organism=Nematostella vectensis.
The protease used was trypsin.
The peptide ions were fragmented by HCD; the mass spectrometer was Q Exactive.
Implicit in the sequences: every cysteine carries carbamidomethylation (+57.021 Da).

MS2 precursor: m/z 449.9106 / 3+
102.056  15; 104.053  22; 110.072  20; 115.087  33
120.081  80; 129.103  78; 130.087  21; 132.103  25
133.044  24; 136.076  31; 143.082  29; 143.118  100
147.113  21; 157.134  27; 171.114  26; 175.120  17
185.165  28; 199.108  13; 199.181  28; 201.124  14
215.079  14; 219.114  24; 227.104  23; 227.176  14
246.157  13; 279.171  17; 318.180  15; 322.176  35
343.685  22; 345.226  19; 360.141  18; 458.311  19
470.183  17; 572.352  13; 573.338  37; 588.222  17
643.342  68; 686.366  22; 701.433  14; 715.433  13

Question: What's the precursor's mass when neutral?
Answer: Using (m/z − 1.00728) × 3, the mass is 1346.710 Da.

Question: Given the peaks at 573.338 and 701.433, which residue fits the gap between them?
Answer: Here the gap is 128.095, a match for lysine (K) with its residue mass of 128.095.

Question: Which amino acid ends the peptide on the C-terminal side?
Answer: Arginine, symbol R.

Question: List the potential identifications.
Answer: CPEFIKDLVAR, probability 99%

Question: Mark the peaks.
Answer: [(102.06, "immonium E"), (120.08, "immonium F"), (133.04, "a1"), (175.12, "y1"), (246.16, "y2"), (345.23, "y3"), (458.31, "y4"), (573.34, "y5"), (701.43, "y6")]

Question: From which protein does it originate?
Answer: 3-hydroxyacyl-CoA dehydrogenase (NEMVEDRAFT_v1g200530, A7RQC1), residues 305 to 315.

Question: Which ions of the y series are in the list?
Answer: y1, y2, y3, y4, y5 and y6.

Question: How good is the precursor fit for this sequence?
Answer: Error +6.2 ppm vs. calculated m/z 449.9078.

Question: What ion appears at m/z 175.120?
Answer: Identity of m/z 175.120: y1 - the last residue (R), charge 1+.